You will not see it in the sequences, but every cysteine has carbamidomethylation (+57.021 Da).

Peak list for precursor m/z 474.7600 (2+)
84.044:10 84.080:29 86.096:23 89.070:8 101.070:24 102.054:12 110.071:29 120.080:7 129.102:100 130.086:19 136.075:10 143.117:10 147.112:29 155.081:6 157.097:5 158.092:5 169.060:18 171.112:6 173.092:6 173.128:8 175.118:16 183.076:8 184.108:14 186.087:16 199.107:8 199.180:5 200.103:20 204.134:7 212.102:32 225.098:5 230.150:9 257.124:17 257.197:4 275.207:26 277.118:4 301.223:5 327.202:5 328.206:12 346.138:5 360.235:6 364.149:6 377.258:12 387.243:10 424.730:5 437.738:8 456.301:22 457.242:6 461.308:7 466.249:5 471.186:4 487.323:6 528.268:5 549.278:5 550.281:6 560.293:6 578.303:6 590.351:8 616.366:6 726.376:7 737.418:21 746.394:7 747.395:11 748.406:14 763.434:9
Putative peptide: [+26.0157]-GQFESVKK
Certainty: 0.70
Neutral mass: 947.505 Da
Identified fragments: 84.044 b1+; 84.080 Imm-K-NH3; 101.070 Imm-Q; 102.054 Imm-E; 120.080 Imm-F; 129.102 y1-H2O+; 130.086 y1-NH3+; 147.112 y1+; 184.108 a2+; 212.102 b2+; 257.197 y2-H2O+; 275.207 y2+; 346.138 internal FES-H2O; 364.149 internal FES; 424.730 y7-NH3++; 461.308 y4+; 466.249 precursor-NH3++; 471.186 b4-NH3+; 590.351 y5+; 737.418 y6+

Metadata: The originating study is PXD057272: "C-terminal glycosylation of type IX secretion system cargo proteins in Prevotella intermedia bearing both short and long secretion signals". Sample source (organism): Prevotella intermedia ATCC 25611 = DSM 20706. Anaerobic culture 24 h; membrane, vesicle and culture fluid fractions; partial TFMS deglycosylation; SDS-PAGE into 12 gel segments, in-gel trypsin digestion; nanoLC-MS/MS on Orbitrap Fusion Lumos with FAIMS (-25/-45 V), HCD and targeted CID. Recorded for this sample: strain: ATCC 25611; medium: brain-heart infusion and tryptic soy broth with hemin, vitamin K and cysteine; time: 24 h growth. Digestion protease: trypsin. The experiment used Orbitrap Fusion Lumos as its mass spectrometer.